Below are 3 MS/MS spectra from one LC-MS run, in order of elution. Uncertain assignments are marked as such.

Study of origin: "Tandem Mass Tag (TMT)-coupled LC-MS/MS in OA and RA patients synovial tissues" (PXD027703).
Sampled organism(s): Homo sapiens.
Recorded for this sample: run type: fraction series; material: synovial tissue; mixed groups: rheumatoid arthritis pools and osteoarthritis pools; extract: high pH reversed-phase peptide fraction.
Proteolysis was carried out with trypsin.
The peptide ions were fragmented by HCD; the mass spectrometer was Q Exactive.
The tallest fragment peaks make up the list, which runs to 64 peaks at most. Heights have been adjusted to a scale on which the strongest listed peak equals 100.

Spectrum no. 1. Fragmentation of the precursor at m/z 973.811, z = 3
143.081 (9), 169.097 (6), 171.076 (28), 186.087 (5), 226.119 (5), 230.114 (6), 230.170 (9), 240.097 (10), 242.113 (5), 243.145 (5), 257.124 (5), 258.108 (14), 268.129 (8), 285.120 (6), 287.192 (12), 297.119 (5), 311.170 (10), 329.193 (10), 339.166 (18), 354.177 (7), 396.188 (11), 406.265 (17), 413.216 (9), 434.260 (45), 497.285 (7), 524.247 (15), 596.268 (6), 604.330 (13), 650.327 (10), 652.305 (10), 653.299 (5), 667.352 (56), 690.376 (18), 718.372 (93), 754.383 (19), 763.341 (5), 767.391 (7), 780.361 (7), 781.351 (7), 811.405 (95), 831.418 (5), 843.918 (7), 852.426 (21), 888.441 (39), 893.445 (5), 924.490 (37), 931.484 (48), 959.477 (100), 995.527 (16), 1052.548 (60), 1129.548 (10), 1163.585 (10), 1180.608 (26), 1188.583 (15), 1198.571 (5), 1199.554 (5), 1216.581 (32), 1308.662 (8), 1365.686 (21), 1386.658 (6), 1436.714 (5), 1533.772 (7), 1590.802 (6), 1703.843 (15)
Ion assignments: 329.193 y3, 497.285 y5, 667.352 y7, 754.383 y8, 811.405 y9, 924.490 y10, 995.527 y11, 1052.548 y12, 1180.608 y13, 1308.662 y14, 1365.686 y15, 1436.714 y16, 1533.772 y17, 767.391 y17^2, 1590.802 y18, 1703.843 y19, 852.426 y19^2, 287.192 b1, 434.260 b2, 604.330 b4, 718.372 b5, 831.418 b6, 888.441 b7, 959.477 b8, 1129.548 b10, 1216.581 b11, 1386.658 b13, 650.327 y7-NH3, 1163.585 y13-NH3, 843.918 y19-NH3^2, 1198.571 b11-H2O, 1199.554 b11-NH3, 406.265 a2, 690.376 a5, 931.484 a8, 1188.583 a11, 143.081 internal P(ox)G-CO, 169.097 internal PA, 171.076 internal P(ox)G, 186.087 internal GQ, 226.119 internal GPA, 240.097 internal P(ox)GS-H2O, 242.113 internal P(ox)GA, 257.124 internal QQ, 258.108 internal P(ox)GS, 268.129 internal P(ox)GP, 285.120 internal P(ox)GN, 339.166 internal P(ox)GPA, 354.177 internal PAGQ, 396.188 internal P(ox)GPAG, 524.247 internal P(ox)GPAGQ, 230.170 intact tag
First choice: (tmt)-GFP(ox)GNP(ox)GAP(ox)GSP(ox)GPAGQQGAIGSP(ox)GPAGPR
Confidence in the match: 70%

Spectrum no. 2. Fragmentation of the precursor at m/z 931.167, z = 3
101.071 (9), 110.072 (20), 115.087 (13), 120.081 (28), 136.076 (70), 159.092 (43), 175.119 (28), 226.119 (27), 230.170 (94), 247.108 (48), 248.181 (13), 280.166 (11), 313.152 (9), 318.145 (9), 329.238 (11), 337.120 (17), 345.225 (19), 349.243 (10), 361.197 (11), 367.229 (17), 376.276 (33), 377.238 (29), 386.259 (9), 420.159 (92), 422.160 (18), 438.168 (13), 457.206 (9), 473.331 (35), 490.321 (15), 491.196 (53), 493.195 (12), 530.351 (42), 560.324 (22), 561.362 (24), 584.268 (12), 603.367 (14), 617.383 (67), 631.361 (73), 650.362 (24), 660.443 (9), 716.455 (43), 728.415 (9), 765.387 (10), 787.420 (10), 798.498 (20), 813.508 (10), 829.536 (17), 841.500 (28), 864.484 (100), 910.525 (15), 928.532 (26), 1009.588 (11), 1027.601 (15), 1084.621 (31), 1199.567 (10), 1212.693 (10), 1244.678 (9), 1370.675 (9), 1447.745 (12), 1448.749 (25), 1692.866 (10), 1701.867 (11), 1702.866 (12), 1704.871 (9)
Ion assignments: 376.276 y1, 473.331 y2, 530.351 y3, 617.383 y4, 716.455 y5, 829.536 y6, 1244.678 y10, 329.238 b1, 560.324 b4, 631.361 b5, 728.415 b6, 841.500 b7, 928.532 b8, 1027.601 b9, 1084.621 b10, 910.525 b8-H2O, 1009.588 b9-H2O, 603.367 a5, 813.508 a7, 313.152 internal GSAP, 101.071 imm Q, 120.081 imm F, 159.092 imm W, 230.170 intact tag
First choice: (tmt)-VSGSAPISVGWFQDGNEIVSGPK(tmt) at M+2
Confidence in the match: 80%
Also possible: (tmt)-VSGSAPISVGWFQ(deam)DGNEIVSGPK(tmt) at M+1 (15%)

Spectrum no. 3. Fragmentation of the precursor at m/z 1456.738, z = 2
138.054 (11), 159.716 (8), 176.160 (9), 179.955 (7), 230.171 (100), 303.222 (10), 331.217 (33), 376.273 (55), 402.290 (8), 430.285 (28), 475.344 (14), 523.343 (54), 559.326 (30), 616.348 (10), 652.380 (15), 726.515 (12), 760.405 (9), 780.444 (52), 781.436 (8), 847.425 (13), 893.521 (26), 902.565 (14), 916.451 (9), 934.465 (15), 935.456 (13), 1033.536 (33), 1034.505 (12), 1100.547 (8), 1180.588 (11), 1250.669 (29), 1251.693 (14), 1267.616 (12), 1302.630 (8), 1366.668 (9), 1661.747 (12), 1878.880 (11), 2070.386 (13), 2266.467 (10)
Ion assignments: 376.273 y1, 523.343 y2, 652.380 y3, 780.444 y4, 893.521 y5, 1250.669 y8, 331.217 b1, 430.285 b2, 559.326 b3, 616.348 b4, 760.405 b6, 847.425 b7, 934.465 b8, 1033.536 b9, 1180.588 b10, 1267.616 b11, 916.451 b8-H2O, 303.222 a1, 402.290 a2, 230.171 intact tag
First choice: (tmt)-TVEGGSSSVFSMFDQTQIQEFK(tmt) at M+2
Confidence in the match: 99%